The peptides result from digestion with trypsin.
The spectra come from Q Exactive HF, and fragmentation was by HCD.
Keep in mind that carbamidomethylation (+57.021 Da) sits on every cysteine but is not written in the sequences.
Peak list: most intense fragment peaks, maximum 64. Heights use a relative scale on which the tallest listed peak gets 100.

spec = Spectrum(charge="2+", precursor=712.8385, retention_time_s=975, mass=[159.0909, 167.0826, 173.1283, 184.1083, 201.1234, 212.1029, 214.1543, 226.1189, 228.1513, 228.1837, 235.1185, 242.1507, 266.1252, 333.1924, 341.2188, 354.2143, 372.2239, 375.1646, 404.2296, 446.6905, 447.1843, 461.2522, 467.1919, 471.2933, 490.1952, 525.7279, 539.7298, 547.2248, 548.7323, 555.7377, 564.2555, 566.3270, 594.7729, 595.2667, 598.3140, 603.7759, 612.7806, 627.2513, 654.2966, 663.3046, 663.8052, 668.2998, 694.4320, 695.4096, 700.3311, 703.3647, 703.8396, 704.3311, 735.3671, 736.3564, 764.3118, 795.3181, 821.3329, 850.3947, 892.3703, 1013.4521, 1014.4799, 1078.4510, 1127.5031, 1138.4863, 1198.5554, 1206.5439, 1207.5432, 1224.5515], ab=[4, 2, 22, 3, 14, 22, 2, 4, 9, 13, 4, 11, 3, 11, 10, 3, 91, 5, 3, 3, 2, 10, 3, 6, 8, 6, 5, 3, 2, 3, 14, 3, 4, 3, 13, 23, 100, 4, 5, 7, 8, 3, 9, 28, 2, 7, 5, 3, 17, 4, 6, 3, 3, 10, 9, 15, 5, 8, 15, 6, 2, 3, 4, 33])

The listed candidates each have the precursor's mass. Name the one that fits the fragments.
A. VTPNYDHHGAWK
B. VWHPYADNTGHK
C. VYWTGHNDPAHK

A, that is, VTPNYDHHGAWK. A count of matched b and y ions gives 13 for A, 1 for B and 1 for C.

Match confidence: confident
Annotation:
| m/z | ion |
|---|---|
| 159.0909 | immonium W |
| 173.1283 | a(2) |
| 184.1083 | int. PN-CO |
| 201.1234 | b(2) |
| 212.1029 | int. PN |
| 266.1252 | int. HGA |
| 333.1924 | y(2) |
| 375.1646 | int. PNY |
| 404.2296 | y(3) |
| 461.2522 | y(4) |
| 490.1952 | int. PNYD |
| 555.7377 | y(9)-NH3++ |
| 564.2555 | y(9)++ |
| 598.3140 | y(5) |
| 603.7759 | y(10)-H2O++ |
| 612.7806 | y(10)++ |
| 627.2513 | int. PNYDH |
| 654.2966 | y(11)-H2O++ |
| 663.3046 | y(11)++ |
| 663.8052 | y(11)++ M+1 |
| 703.8396 | precursor-H2O++ |
| 704.3311 | precursor-NH3++ |
| 735.3671 | y(6) |
| 764.3118 | int. PNYDHH |
| 850.3947 | y(7) |
| 1013.4521 | y(8) |
| 1127.5031 | y(9) |
| 1206.5439 | y(10)-H2O |
| 1207.5432 | y(10)-H2O M+1 |
| 1224.5515 | y(10) |